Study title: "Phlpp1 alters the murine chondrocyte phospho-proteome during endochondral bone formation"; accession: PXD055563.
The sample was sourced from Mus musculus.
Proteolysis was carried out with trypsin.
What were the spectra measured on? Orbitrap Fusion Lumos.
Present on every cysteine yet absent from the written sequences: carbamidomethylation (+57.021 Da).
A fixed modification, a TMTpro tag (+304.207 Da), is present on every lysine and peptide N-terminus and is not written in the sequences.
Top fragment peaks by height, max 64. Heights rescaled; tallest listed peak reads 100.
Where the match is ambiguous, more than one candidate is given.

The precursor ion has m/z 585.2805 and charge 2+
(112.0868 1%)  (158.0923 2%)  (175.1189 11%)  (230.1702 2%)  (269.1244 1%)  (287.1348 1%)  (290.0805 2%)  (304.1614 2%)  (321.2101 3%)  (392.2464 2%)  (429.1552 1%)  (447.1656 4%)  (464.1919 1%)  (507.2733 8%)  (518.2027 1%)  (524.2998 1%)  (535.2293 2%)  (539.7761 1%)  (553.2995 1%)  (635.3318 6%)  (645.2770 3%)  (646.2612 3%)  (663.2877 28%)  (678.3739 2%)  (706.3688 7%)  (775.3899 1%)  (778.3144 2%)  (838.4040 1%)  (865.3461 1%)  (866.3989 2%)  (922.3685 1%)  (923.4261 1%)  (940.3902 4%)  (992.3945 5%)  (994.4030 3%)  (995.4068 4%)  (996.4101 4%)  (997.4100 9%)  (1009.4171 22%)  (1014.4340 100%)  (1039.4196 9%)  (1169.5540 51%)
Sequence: SDQACER
Posterior probability: 99%
Molecular formula: C39[13C]7H77N13[15N]2O18S
Theoretical neutral mass: 1168.5467 Da
Precursor error: -0.2 ppm
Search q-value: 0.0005
Protein's organism: Mus musculus
Fragment assignments: 1169.5540 [parent], 663.2877 [y5], 175.1189 [y1], 507.2733 [b2], 706.3688 [b4], 635.3318 [b3], 447.1656 [y3-NH3], 646.2612 [y5-NH3], 645.2770 [y5-H2O], 535.2293 [y4], 866.3989 [b5], 778.3144 [y6], 304.1614 [y2], 158.0923 [y1-NH3], 392.2464 [b1], 678.3739 [a4], 287.1348 [y2-NH3], 464.1919 [y3], 838.4040 [a5], 518.2027 [y4-NH3], 112.0868 [Imm-R-NH3]